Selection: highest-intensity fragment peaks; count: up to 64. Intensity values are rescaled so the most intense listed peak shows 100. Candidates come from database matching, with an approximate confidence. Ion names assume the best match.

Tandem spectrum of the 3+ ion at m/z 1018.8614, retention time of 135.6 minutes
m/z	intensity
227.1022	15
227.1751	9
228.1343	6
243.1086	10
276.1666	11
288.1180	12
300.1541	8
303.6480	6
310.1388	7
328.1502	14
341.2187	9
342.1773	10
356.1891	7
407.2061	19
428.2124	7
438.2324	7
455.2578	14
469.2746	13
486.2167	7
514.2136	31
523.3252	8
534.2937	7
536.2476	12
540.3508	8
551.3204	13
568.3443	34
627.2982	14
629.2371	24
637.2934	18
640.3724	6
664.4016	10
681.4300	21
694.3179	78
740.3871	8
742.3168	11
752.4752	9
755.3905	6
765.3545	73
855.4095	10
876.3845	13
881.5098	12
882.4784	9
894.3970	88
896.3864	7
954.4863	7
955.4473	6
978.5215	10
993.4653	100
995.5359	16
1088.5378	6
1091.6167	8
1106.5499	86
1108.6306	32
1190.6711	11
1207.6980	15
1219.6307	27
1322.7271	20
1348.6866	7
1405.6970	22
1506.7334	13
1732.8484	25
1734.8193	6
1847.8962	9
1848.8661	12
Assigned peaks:
m/z 227.1022: int(PE)
m/z 227.1751: b2
m/z 228.1343: int(LN)
m/z 243.1086: int(NQ)
m/z 276.1666: y2
m/z 288.1180: int(ETG)
m/z 300.1541: int(GEI)
m/z 310.1388: int(PET-H2O)
m/z 328.1502: int(PET)
m/z 341.2187: b3
m/z 342.1773: int(NQV)
m/z 407.2061: y3
m/z 428.2124: int(IAEN)
m/z 455.2578: int(LNQV)
m/z 469.2746: b4
m/z 514.2136: int(PETGE)
m/z 536.2476: y4
m/z 540.3508: a5
m/z 551.3204: b5-NH3
m/z 568.3443: b5
m/z 627.2982: int(PETGEI)
m/z 637.2934: y5
m/z 664.4016: b6-NH3
m/z 681.4300: b6
m/z 694.3179: y6
m/z 752.4752: b7
m/z 765.3545: y7
m/z 876.3845: y8-H2O
m/z 881.5098: b8
m/z 894.3970: y8
m/z 978.5215: b9-NH3
m/z 993.4653: y9
m/z 995.5359: b9
m/z 1088.5378: y10-H2O
m/z 1091.6167: b10-NH3
m/z 1106.5499: y10
m/z 1108.6306: b10
m/z 1190.6711: b11-NH3
m/z 1207.6980: b11
m/z 1219.6307: y11
m/z 1322.7271: b12
m/z 1348.6866: y12
m/z 1405.6970: y13
m/z 1506.7334: y14
m/z 1732.8484: y16
Matches:
1) LLNQVIAENLVDPETGEILVEAGTEMTR | secure, 99%
Mods: none | Formula: C131H220N34O47S | Calculated mass: 3053.5591 Da | Error: +1.1 ppm | Backbone bonds with an ion: 24 of 27 | From protein: DNA-directed RNA polymerase subunit beta (rpoB, Q8DS46) | Location: 290-317 | Protein's organism: Streptococcus mutans | Measured neutral mass: 3053.562 Da | Order not shown by the fragments: P13-E14, T27-R28

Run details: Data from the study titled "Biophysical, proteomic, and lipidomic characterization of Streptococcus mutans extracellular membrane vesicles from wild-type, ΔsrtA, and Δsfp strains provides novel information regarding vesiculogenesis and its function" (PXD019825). Taxonomy: Streptococcus mutans serotype C. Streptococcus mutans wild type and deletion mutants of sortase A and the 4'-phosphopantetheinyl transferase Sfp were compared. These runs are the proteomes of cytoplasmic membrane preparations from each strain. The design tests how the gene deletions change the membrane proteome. For digestion, trypsin was used. The experiment used Q Exactive HF as its mass spectrometer.